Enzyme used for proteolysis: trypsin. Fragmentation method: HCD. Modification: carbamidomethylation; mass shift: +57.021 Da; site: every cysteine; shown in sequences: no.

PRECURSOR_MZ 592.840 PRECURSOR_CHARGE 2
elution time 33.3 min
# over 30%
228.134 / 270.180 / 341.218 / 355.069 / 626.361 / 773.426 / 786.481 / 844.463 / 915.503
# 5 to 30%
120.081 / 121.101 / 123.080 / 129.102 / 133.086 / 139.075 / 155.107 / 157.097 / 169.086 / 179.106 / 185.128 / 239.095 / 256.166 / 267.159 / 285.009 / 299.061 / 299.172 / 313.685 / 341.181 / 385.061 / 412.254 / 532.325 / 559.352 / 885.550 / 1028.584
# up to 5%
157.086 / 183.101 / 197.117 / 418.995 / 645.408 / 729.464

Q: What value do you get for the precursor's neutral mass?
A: 1183.665 Da, where the mass equals 2 times (m/z − 1.00728).

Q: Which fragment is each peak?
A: [(626.361, "y6"), (313.685, "y6²⁺"), (773.426, "y7"), (844.463, "y8"), (915.503, "y9"), (1028.584, "y10"), (157.097, "b1"), (270.180, "b2"), (341.218, "b3"), (412.254, "b4"), (129.102, "a1"), (185.128, "int. LA"), (256.166, "int. LAA"), (120.081, "imm. F")]

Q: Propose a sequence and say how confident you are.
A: (carb)-LLAAFPGVTPR
Estimated confidence: 99%
Close rivals: -